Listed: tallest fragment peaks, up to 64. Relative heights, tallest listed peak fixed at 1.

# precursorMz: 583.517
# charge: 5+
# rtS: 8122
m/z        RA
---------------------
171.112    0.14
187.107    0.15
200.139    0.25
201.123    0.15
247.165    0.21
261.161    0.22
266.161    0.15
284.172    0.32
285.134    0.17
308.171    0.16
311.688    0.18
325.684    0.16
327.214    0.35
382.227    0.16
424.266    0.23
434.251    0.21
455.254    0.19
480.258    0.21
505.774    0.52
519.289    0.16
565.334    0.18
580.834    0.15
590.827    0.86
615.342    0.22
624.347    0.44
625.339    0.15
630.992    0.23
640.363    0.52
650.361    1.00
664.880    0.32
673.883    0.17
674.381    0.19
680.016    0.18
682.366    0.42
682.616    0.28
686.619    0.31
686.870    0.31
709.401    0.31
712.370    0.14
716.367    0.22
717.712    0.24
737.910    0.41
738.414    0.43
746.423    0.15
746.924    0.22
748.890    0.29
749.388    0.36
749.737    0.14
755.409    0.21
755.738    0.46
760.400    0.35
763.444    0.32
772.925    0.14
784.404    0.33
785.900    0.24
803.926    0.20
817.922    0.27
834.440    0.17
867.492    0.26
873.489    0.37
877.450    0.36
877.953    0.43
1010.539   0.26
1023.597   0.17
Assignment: GIRPPELLFHSVAGC(cam)VGIHLYEALHK
ID confidence: 0.99
Calculated monoisotopic mass: 2912.5483 Da; Bond coverage: 19 of 25; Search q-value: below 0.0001; From protein: OsmC family peroxiredoxin (aq_1515, O67481); Order taken from the database: G1-I2, G17-I18, Y21-L24, H25-K26
Marked peaks: 171.112 b2, 187.107 internal SV, 261.161 b5++, 266.161 y2-H2O, 284.172 y2, 285.134 internal FH, 308.171 internal GIH, 325.684 b6++, 327.214 b3, 382.227 b7++, 424.266 b4, 480.258 internal RPPE, 505.774 y8++, 580.834 b10++, 590.827 y10++, 615.342 b11-H2O++, 624.347 b11++, 630.992 y17+++, 640.363 y11++, 650.361 b6, 664.880 b12-H2O++, 673.883 b12++, 674.381 b12++ isotope, 680.016 y18+++, 709.401 b13++, 717.712 y19+++, 737.910 b14++, 738.414 b14++ isotope, 746.423 b7-NH3, 748.890 y13++, 749.388 y13++ isotope, 755.409 y20+++, 755.738 y20+++ isotope, 760.400 y6, 763.444 b7, 784.404 y14++, 817.922 b15++, 873.489 y7, 877.450 y16++, 877.953 y16++ isotope, 1010.539 y8, 1023.597 b9

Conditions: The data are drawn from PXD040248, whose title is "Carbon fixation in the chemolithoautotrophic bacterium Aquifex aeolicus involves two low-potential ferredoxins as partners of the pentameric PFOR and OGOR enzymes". Species sampled: Aquifex aeolicus. Protease for the digest: trypsin. The mass spectrometer used was Q Exactive, with HCD as the fragmentation method.